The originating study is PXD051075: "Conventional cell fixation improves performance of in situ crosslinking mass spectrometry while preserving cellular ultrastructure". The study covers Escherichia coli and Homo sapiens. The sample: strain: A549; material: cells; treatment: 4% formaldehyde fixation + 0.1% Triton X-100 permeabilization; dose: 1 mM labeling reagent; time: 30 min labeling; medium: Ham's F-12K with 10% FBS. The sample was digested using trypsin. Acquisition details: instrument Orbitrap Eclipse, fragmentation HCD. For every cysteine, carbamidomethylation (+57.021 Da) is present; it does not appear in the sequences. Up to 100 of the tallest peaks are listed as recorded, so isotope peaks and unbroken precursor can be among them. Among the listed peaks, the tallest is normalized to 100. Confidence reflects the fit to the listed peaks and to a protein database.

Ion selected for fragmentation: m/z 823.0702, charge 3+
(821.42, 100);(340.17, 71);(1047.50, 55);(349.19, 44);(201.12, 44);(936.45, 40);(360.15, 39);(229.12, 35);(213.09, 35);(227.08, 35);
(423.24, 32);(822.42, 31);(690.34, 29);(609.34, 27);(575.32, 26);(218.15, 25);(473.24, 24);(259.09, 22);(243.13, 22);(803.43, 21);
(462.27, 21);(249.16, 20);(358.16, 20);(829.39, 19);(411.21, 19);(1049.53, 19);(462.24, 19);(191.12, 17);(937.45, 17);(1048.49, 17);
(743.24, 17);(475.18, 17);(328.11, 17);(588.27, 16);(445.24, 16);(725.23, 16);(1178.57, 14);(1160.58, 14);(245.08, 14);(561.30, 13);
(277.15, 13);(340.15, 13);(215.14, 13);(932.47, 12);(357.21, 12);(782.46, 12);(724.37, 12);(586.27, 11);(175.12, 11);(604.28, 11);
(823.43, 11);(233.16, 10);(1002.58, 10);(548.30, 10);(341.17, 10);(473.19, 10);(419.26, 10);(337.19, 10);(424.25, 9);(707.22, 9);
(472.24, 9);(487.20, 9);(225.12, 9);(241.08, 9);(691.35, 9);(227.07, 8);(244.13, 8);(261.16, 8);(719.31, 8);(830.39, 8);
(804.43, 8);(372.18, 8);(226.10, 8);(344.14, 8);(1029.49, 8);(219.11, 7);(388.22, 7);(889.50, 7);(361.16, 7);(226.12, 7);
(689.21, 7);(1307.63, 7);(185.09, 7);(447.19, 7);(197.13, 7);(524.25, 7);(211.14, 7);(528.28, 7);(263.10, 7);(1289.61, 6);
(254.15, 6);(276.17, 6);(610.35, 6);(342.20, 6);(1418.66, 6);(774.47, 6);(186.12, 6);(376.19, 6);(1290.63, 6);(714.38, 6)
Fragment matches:
mz,ion
218.15,y2
349.19,y3
462.27,y4
609.34,y5
724.37,y6
821.42,y7
411.21,y7^2
936.45,y8
1049.53,y9
1178.57,y10
219.11,b2
462.24,b4
575.32,b5
690.34,b6
803.43,b7
932.47,b8
1047.50,b9
524.25,b9^2
1160.58,b10
1418.66,b12
201.12,y2-NH3
445.24,y4-NH3
1029.49,b9-H2O
191.12,a2
185.09,int. DP-CO
213.09,int. DP
215.14,int. IE-CO
225.12,int. IE-H2O
227.07,int. ED-H2O
229.12,int. DI
233.16,int. FI-CO
241.08,int. EE-H2O
243.13,int. IE
244.13,int. KD
245.08,int. ED
259.09,int. EE
261.16,int. FI
263.10,int. DF
276.17,int. FK
328.11,int. DPD
340.15,int. DIE-H2O
342.20,int. IDI
344.14,int. DID
357.21,int. KDI
358.16,int. DIE
360.15,int. PDF
372.18,int. LEE
376.19,int. DFI
472.24,int. KDID
473.19,int. DIED
473.24,int. PDFI
475.18,int. DPDF
487.20,int. EDLE
604.28,int. PDFIM
361.16,int. PDF+i
610.35,y5+i
691.35,b6+i
804.43,b7+i
822.42,y7+i
823.43,y7+2i
937.45,y8+i
1048.49,b9+i
Proposed peptides:
  AFKDIDIEDLEELDPDFIMAK (confident, 99%)
Modified residues: none | Elemental formula: C111H171N23O38S | Calculated monoisotopic mass: 2466.1876 Da | Bond coverage: 17 of 20 | Protein's organism: Homo sapiens | Observed mass: 2466.189 Da | Order not shown by the fragments: A1-F2, K3-D4, A20-K21